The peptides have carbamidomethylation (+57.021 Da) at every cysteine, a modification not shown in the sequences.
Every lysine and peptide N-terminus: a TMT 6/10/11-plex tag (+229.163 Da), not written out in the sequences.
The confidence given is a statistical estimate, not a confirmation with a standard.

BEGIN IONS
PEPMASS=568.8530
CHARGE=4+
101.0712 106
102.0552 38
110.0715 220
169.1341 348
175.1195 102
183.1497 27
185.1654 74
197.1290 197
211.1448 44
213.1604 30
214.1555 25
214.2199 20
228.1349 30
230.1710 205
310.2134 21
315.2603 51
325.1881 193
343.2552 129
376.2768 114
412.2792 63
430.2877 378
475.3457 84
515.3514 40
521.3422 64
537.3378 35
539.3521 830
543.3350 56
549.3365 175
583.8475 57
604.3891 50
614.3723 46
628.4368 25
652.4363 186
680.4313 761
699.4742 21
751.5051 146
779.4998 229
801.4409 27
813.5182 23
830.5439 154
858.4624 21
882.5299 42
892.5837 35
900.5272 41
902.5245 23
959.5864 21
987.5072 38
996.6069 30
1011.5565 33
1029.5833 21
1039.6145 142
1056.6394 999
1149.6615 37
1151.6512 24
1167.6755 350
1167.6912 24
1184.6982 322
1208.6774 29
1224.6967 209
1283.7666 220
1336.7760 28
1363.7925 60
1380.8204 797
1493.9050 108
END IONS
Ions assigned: 175.1195 [y1 +R] | 830.5439 [y5] | 959.5864 [y6 +E] | 1056.6394 [y7 +P] | 1184.6982 [y8 +Q] | 1283.7666 [y9 +V] | 1380.8204 [y10 +P] | 1493.9050 [y11 +L] | 343.2552 [b1 +I] | 430.2877 [b2 +S] | 680.4313 [b4 +HL] | 779.4998 [b5 +V] | 892.5837 [b6 +L] | 515.3514 [y2-NH3] | 628.4368 [y3-NH3] | 699.4742 [y4-NH3] | 813.5182 [y5-NH3] | 1039.6145 [y7-NH3] | 1167.6755 [y8-NH3] | 583.8475 [y8-H2O 2+] | 1363.7925 [y10-NH3] | 412.2792 [b2-H2O] | 549.3365 [b3-H2O] | 315.2603 [a1] | 539.3521 [a3] | 652.4363 [a4] | 751.5051 [a5] | 169.1341 [int PV-CO] | 183.1497 [int LP-CO] | 185.1654 [int LV-CO] | 197.1290 [int PV] | 211.1448 [int LP] | 213.1604 [int LV] | 228.1349 [int VQ] | 310.2134 [int VLP] | 325.1881 [int PVQ] | 882.5299 [int PENALK] | 101.0712 [immonium Q] | 102.0552 [immonium E] | 110.0715 [immonium H] | 230.1710 [whole tag]
Putative peptide: ISHLVLPVQPENALKR
Confidence: near certain, 99%
Could also be: none
Mods: only the fixed ones
Formula: C98[13C]8H180N26[15N]2O26
Precursor mass error: -0.2 ppm
Share of listed intensity explained: 88%
Bond coverage: 11 of 15
Neutral mass: 2271.383 Da

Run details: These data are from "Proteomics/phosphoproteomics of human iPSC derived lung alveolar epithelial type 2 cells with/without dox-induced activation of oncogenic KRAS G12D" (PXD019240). The sample was sourced from Homo sapiens. Sample details: strain: iPSC line with NKX2-1 GFP and SFTPC tdTomato reporters; material: iPSC-derived alveolar epithelial type 2 cells; genotype: doxycycline-inducible KRAS G12D in AAVS1; extract: whole proteome; tmt mix: doxycycline vs vehicle. Cleavage enzyme: trypsin. Measured on Q Exactive HF-X. Note that fragments of known charge are reported as if singly charged.